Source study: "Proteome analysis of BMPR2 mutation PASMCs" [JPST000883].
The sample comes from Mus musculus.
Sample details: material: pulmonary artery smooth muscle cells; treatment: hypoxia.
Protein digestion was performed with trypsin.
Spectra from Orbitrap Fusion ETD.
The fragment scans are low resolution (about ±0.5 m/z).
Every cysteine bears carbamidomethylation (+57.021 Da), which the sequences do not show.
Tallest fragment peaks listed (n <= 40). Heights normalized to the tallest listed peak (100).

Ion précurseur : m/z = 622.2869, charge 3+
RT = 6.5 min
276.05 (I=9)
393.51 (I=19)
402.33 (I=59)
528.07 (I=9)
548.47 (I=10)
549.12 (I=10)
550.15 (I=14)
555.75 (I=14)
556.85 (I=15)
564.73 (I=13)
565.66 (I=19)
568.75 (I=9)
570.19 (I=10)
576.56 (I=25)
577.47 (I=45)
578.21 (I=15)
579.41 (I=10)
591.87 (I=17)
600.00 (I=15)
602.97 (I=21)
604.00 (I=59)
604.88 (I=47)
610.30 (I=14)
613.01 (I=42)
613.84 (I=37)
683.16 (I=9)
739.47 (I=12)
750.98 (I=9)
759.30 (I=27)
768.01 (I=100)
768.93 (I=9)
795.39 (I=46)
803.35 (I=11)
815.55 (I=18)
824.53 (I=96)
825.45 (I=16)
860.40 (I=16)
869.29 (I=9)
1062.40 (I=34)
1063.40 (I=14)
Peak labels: {"276.05": "y(2)+", "803.35": "y(6)+", "402.33": "y(6)++", "739.47": "y(12)++", "768.01": "y(13)++", "824.53": "y(14)++", "550.15": "y(14)+++", "1062.40": "b(10)+", "795.39": "b(14)++", "815.55": "y(14)-H2O++", "1063.40": "b(10)+ iso1"}
ID: GCLGNSKTEDQRNEEK
Confidence: 90%
Mods: only the fixed ones; Theoretical neutral mass: 1863.8381 Da; Precursor error: +0.4 ppm; Neutral mass: 1863.839 Da